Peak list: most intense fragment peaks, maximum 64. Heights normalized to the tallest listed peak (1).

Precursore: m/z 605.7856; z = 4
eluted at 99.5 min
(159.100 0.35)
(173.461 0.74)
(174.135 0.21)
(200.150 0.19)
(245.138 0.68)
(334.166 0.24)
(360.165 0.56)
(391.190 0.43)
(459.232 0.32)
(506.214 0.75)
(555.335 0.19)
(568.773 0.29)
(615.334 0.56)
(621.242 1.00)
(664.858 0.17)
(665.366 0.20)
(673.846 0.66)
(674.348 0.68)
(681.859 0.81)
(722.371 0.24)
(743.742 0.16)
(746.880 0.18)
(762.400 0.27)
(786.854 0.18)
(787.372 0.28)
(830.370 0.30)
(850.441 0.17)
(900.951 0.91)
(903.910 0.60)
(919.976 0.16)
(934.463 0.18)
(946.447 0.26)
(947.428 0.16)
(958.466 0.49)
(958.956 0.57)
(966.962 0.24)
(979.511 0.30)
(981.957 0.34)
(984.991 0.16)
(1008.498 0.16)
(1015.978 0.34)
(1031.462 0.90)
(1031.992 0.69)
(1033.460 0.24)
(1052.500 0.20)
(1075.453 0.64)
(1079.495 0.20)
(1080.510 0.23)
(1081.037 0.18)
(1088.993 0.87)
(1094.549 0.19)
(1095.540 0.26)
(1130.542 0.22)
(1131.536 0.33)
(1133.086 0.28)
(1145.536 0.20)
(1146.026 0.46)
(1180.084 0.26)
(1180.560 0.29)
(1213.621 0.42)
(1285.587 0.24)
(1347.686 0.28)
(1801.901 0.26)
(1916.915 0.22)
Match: RC(cam)GDDDPLELPEGTSFRVDNK [very strong]
Elemental formula: C100H158N30O38S; Error: +2.4 ppm; Share of listed intensity explained: 54%; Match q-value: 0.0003; Organism: Mus musculus
Peak annotations: 245.14 [z2], 360.17 [z3], 459.23 [z4], 615.33 [z5], 762.40 [z6], 568.77 [z10²⁺], 673.85 [z12²⁺], 900.95 [z16²⁺], 958.47 [z17²⁺], 1015.98 [z18²⁺], 174.14 [c1], 334.17 [c2], 391.19 [c3], 506.21 [c4], 621.24 [c5], 1075.45 [c9], 1285.59 [c11], 786.85 [c14²⁺], 830.37 [c15²⁺], 903.91 [c16²⁺], 981.96 [c17²⁺], 1088.99 [c19²⁺], 1146.03 [c20²⁺], 850.44 [z7+H], 1347.69 [z12+H], 1801.90 [z16+H], 674.35 [z12²⁺ isotope]

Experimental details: The analysed material came from Mus musculus. Experimental condition: run type: fraction series; strain: C57BL/6; material: cerebellum; extract: synaptosome fraction; treatment: DSSO cross-linking; fraction: SCX fraction 18. The protease here was trypsin. Recorded with ETD fragmentation (instrument: LTQ Orbitrap Elite).